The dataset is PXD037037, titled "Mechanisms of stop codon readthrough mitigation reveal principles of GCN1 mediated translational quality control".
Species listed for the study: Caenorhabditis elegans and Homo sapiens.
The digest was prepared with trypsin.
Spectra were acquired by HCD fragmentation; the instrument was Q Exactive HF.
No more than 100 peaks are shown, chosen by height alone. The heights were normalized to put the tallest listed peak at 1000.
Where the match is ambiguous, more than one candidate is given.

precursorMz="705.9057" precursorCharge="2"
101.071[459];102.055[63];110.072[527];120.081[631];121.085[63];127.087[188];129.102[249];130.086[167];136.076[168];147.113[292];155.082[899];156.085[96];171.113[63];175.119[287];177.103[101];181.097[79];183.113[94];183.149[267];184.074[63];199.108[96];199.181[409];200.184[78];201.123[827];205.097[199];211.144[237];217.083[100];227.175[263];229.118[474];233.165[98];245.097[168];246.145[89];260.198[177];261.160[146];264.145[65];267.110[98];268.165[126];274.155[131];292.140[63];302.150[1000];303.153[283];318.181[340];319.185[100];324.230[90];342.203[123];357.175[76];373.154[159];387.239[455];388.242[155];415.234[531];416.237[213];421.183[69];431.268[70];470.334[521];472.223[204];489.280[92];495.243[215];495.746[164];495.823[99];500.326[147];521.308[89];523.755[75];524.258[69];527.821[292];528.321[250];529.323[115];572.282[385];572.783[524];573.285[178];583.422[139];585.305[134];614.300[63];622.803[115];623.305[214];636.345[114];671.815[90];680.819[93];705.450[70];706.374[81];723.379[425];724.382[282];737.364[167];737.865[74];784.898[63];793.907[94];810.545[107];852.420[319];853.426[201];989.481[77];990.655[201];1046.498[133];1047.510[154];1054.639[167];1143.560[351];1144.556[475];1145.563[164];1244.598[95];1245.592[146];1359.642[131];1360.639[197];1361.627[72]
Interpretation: DLQPM[Oxidation]QVLPLLK (almost certain)
Modified residues: oxidation on M5
Calculated monoisotopic mass: 1409.7952 Da
Precursor mass error: +1.2 ppm
Cleavages seen: 7 of 11
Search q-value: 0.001
Protein: Small-subunit processome Utp12 domain-containing protein (CELE_T10B5.3, O76407)
Organism: Caenorhabditis elegans
Observed mass: 1409.797 Da
Residues the ladder does not order: D1-L2, P4-M5, Q6-V7, P9-L10
Interpreted peaks: 101.071 (immonium Q), 129.102 (y1-H2O), 130.086 (y1-NH3), 147.113 (y1), 201.123 (a2), 229.118 (b2), 260.198 (y2), 357.175 (b3), 470.334 (y4), 495.823 (y9-CH4SO++), 527.821 (y9++), 583.422 (y5), 810.545 (y7), 1054.639 (y9)
Probably co-isolated: IPGFLIIDTPGHESFSNLR (3+, m/z 705.04): 175.119 (y1), 211.144 (b2), 268.165 (b3), 415.234 (b4), 489.280 (y4), 528.321 (b5), 636.345 (y5), 723.379 (y6), 852.420 (y7), 989.481 (y8), 1046.498 (y9), 1143.560 (y10), 1244.598 (y11)